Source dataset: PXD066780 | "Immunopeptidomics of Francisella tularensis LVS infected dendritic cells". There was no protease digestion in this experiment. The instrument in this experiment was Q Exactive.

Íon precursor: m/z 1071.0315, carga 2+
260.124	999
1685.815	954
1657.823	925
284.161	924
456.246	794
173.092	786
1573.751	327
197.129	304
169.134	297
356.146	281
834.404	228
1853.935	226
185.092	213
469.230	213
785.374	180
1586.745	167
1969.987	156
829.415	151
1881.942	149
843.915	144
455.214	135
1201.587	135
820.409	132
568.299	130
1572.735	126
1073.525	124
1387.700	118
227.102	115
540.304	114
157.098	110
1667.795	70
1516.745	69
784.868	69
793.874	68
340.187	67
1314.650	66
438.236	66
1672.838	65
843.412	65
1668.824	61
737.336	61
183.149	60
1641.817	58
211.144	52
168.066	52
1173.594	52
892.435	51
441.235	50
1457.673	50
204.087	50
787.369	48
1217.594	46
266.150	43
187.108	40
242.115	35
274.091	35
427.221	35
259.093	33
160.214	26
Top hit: LPEEVGEYRQPSGGSVPVSPG - near certain, 99%
Chemical formula: C93H145N25O33
Theoretical neutral mass: 2140.0437 Da
Explained intensity: 87%
Bonds covered: 13 of 20
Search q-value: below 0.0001
Peak labels:
157.098,int. VG
169.134,int. VP-CO
173.092,y2
183.149,a2
185.092,int. PS
187.108,int. SV
197.129,int. VP
211.144,b2
227.102,int. PE
242.115,y3-H2O
259.093,int. EE
260.124,y3
266.150,int. SVP-H2O
284.161,int. SVP
340.187,b3
356.146,int. PEE
438.236,y5-H2O
441.235,a4
455.214,int. PEEV
456.246,y5
469.230,b4
540.304,a5
568.299,b5
784.868,b15-H2O++
793.874,b15++
834.404,b16-H2O++
843.412,y10
892.435,y18-H2O++
1073.525,b9
1173.594,a10
1201.587,b10
1387.700,y14
1516.745,y15
1573.751,y16
1586.745,b15
1657.823,a16
1667.795,b16-H2O
1672.838,y17
1685.815,b16
1853.935,a18
1881.942,b18